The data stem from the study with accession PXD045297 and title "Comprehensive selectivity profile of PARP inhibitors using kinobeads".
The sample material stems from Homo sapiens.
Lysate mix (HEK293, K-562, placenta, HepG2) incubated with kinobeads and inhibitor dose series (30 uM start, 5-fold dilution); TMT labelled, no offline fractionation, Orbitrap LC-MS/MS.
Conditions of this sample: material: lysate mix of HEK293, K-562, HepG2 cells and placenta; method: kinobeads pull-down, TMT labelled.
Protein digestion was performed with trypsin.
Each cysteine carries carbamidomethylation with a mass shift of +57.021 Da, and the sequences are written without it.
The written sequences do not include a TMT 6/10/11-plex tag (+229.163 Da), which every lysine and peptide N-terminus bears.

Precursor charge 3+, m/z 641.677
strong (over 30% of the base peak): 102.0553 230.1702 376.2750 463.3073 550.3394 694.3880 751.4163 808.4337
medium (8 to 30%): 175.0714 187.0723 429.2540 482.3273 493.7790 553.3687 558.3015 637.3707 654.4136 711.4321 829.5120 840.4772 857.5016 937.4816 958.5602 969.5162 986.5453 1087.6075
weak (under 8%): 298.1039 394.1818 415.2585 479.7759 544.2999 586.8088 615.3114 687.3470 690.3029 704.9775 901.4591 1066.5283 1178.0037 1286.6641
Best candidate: RLATGEEEGGGSSSK 99%
PTMs: only the fixed ones
Molecular formula: C73[13C]8H137N21[15N]2O30
Monoisotopic mass: 1922.0111 Da
Bond coverage: 9 of 14
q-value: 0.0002
Precursor neutral mass: 1922.009 Da
Termini: one end was not made by the enzyme
Interpreted peaks:
230.1702 → intact tag
463.3073 → y2
550.3394 → y3
808.4337 → y7
376.2750 → y1
102.0553 → imm. E
694.3880 → y5
751.4163 → y6
637.3707 → y4
840.4772 → b6-NH3
553.3687 → b3-NH3
493.7790 → b7++
711.4321 → b5-NH3
857.5016 → b6
986.5453 → b7
969.5162 → b7-NH3
829.5120 → a6
654.4136 → b4-NH3
937.4816 → y8
558.3015 → b8++
482.3273 → b2-NH3
429.2540 → b6++
175.0714 → int(SS)
187.0723 → int(GE)
1066.5283 → y9
615.3114 → b10++
1286.6641 → b11
687.3470 → b12++
586.8088 → b9++